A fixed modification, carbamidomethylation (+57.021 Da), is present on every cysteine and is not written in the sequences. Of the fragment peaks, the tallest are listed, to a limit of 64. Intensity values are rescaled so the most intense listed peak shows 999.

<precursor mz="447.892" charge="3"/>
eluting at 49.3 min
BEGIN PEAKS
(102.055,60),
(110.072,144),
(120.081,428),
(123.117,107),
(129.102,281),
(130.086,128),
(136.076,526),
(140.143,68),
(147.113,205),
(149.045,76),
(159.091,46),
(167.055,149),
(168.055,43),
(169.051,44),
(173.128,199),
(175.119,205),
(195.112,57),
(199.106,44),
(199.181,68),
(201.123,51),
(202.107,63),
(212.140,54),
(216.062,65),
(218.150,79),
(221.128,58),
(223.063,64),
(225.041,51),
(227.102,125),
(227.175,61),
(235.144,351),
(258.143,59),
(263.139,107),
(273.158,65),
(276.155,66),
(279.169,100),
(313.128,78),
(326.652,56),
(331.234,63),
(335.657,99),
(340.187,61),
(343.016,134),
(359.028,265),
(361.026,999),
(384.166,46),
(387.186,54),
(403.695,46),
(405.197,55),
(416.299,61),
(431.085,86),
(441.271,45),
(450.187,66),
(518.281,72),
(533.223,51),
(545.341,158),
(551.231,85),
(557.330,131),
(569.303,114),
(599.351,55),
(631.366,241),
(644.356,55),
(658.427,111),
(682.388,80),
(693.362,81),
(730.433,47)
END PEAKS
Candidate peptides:
1) [Formyl]-FHHTFSPEIAK, probability 0.80
2) none of these, probability 0.20
Fragment ions: E immonium 102.055 | H immonium 110.072 | F immonium 120.081 | y1-18 129.102 | y1-17 130.086 | y1 147.113 | y2-17 201.123 | y2 218.150 | y5(2+) 279.169 | b2 313.128 | y3 331.234 | PEI internal 340.187 | b6-18(2+) 384.166 | b3 450.187 | b4-18 533.223 | b4 551.231 | y5 557.330 | y6 644.356

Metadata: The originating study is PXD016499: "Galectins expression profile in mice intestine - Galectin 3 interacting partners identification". Biological source: Mus musculus. Proteins were proteolysed with trypsin. The method of fragmentation was HCD.